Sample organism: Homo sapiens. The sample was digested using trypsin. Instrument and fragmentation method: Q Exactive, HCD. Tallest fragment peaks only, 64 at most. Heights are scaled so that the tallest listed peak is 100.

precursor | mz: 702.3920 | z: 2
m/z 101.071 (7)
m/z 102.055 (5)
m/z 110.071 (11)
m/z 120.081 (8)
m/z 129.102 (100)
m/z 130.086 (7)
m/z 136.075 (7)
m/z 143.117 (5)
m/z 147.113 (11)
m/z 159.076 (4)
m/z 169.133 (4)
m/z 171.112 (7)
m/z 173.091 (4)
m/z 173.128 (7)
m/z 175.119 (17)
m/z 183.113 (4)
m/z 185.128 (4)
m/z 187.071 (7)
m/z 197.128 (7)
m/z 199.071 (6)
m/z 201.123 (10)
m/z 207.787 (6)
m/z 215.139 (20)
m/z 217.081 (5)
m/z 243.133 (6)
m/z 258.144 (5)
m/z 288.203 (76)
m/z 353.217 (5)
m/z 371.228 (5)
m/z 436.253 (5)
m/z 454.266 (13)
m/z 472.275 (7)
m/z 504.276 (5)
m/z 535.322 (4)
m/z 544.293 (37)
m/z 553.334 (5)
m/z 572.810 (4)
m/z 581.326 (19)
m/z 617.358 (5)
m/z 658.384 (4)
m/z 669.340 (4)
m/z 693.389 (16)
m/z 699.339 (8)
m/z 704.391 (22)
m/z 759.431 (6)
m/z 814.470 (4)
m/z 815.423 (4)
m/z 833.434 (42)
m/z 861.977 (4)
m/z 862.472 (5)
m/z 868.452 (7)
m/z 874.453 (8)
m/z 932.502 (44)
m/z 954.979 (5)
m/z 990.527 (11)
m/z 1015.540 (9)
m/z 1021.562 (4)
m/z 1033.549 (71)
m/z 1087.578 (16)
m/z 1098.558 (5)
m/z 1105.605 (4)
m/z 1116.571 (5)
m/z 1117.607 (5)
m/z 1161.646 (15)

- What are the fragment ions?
  - y(1) +R, 175.119
- y(2) +I, 288.203
- y(4) +TD, 504.276
- y(5) +I, 617.358
- y(6) +S, 704.391
- y(7) +E, 833.434
- y(8) +V, 932.502
- y(9) +T, 1033.549
- y(10) +K, 1161.646
- y(10) 2+, 581.326
- b(2) +EI, 243.133
- b(3) +K, 371.228
- b(4) +T, 472.275
- b(10), 1116.571
- y(7)-H2O, 815.423
- y(9)-H2O, 1015.540
- y(10)-NH3 2+, 572.810
- b(3)-H2O, 353.217
- b(4)-H2O, 454.266
- b(5)-H2O, 553.334
- b(10)-H2O, 1098.558
- a(1), 102.055
- a(2), 215.139
- p-H2O 2+, 693.389
- internal TV-CO, 173.128
- internal TV-H2O, 183.113
- internal ES-H2O, 199.071
- internal TV, 201.123
- internal ES, 217.081

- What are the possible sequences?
  1) EIKTVESITDIR (0.99)

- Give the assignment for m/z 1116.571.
  The peak at m/z 1116.571 belongs to b(10), i.e. the first 10 residues (EIKTVESITD), charge 1+.

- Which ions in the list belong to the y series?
  y1, y2, y4, y5, y6, y7, y8, y9 and y10.